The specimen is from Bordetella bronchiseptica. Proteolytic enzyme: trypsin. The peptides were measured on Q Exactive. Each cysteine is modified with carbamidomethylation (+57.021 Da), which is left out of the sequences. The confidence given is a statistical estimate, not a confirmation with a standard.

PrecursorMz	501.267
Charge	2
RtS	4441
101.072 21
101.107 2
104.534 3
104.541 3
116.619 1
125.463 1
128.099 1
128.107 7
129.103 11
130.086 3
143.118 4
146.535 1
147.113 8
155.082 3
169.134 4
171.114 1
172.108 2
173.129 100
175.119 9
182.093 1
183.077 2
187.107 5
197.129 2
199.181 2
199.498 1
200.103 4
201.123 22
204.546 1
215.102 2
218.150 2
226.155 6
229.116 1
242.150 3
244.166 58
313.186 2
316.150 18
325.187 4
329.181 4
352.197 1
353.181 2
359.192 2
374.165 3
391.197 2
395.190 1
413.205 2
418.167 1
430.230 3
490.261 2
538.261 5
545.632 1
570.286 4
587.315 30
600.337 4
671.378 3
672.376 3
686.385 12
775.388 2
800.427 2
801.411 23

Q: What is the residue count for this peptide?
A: Length: 9 residues.

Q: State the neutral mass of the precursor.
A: 1000.519 Da, where the mass equals 2 times (m/z − 1.00728).

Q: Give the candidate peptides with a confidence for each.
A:
1. TVDVPVSER 99%

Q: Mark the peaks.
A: [(173.13, "a2+"), (587.32, "y5+"), (801.41, "y7+"), (201.12, "b2+"), (316.15, "b3+"), (686.39, "y6+"), (175.12, "y1+"), (187.11, "internal VS"), (169.13, "internal VP-CO"), (570.29, "y5-NH3+"), (374.17, "y3-NH3+"), (197.13, "internal VP"), (215.10, "internal VD"), (413.21, "internal PVSE"), (391.20, "y3+"), (490.26, "y4+")]
Further peaks fit a co-eluting peptide: SLQAGLADPK (2+, m/z 500.28): y1+ 147.11, y2+ 244.17, b3+ 329.18, y3+ 359.19, y4+ 430.23, y6+ 600.34, y7+ 671.38